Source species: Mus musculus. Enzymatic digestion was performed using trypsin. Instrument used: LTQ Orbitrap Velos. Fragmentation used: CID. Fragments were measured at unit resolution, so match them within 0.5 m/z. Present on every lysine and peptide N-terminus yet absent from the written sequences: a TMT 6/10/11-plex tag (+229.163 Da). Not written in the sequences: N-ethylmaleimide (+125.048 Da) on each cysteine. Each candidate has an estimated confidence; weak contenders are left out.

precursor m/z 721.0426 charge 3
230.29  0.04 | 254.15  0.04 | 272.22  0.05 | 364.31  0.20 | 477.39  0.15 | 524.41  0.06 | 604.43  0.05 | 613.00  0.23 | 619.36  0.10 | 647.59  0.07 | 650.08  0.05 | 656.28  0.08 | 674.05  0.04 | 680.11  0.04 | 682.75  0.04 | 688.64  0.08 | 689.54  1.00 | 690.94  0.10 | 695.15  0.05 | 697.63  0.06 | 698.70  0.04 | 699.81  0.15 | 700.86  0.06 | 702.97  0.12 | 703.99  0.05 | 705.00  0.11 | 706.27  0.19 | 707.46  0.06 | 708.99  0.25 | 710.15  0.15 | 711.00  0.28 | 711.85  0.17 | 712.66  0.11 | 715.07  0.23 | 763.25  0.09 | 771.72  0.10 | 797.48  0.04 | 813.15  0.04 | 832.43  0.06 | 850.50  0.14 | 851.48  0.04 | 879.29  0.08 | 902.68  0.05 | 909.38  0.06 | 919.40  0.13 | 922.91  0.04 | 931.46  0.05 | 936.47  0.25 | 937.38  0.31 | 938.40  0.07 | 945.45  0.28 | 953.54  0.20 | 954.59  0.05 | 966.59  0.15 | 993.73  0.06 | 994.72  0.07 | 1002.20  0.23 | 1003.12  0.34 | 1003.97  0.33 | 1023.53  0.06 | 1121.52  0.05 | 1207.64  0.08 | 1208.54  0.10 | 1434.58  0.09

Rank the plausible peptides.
{"SSSQSGSSPSSPESVLRPR": "near certain"}

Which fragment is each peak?
254.15: y2-H2O
272.22: y2
364.31: y6++
477.39: y8++
524.41: y4-NH3
613.00: y11++
619.36: b4
656.28: y12++
690.94: y13-H2O++
699.81: y13++
706.27: b5
707.46: b5 13C
708.99: b13-H2O++
715.07: parent-H2O+++
763.25: b6
771.72: y15++
832.43: b7-H2O
850.50: b7
851.48: b7 13C
879.29: y17++
909.38: a8
919.40: b8-H2O
922.91: y18++
936.47: y8-NH3 or b17-H2O++
937.38: b8
938.40: b8 13C
945.45: b17++
953.54: y8
954.59: y8 13C
1023.53: y9-NH3
1121.52: b10
1207.64: y11-NH3
1208.54: b11
1434.58: b13

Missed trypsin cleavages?
None present.

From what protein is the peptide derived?
Leucine-rich repeat and calponin homology domain-containing protein 4 (Lrch4, Q921G6), residues 511 to 529; it is shared, with other genes numbering 1.

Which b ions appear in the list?
b4, b5, b6, b7, b8, b10, b11, b13 and b17.